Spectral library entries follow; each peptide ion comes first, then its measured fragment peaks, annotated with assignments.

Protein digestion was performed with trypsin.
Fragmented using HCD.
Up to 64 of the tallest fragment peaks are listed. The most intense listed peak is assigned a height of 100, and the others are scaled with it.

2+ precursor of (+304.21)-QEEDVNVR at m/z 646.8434
{102.055, 2} = imm E
{112.087, 5} = imm R-NH3
{115.087, 2}
{116.071, 3}
{142.098, 3}
{158.093, 7} = y1-NH3+
{175.119, 45} = y1+
{180.102, 3}
{186.124, 5} = internal VN-CO
{187.108, 2}
{214.119, 9} = internal VN
{230.170, 10}
{232.177, 2}
{233.180, 4}
{245.077, 2} = internal ED
{257.161, 8} = y2-NH3+
{274.188, 9} = y2+
{305.214, 5} = tag ion
{329.146, 2} = internal DVN
{354.178, 4}
{356.109, 3} = internal EED-H2O
{371.204, 11} = y3-NH3+
{374.119, 2} = internal EED
{388.231, 7} = y3+
{403.696, 2}
{405.279, 3} = a1+
{433.274, 15} = b1+
{470.272, 3} = y4-NH3+
{487.299, 100} = y4+
{497.284, 2}
{534.320, 2} = a2+
{562.316, 10} = b2+
{584.315, 2} = y5-H2O+
{585.300, 5} = y5-NH3+
{602.326, 19} = y5+
{637.838, 2} = parent-H2O++
{638.329, 2} = parent-NH3++
{650.263, 2}
{663.364, 2} = a3+
{691.359, 9} = b3+
{731.369, 15} = y6+
{771.411, 6}
{788.377, 2} = b4-H2O+
{806.386, 51} = b4+
{860.412, 9} = y7+
{877.459, 2} = a5+
{905.454, 11} = b5+
{970.458, 2}
{988.471, 3}
{1019.498, 15} = b6+
{1045.491, 4}
{1060.504, 4}
{1063.515, 11}
{1114.517, 10}
{1117.526, 7}
{1118.531, 13}
{1119.533, 14}
{1131.542, 25}
{1132.541, 56}
{1135.553, 56}
{1136.556, 71}
{1160.537, 3}
{1163.548, 4}
{1164.552, 5}
Estimated probability: 0.99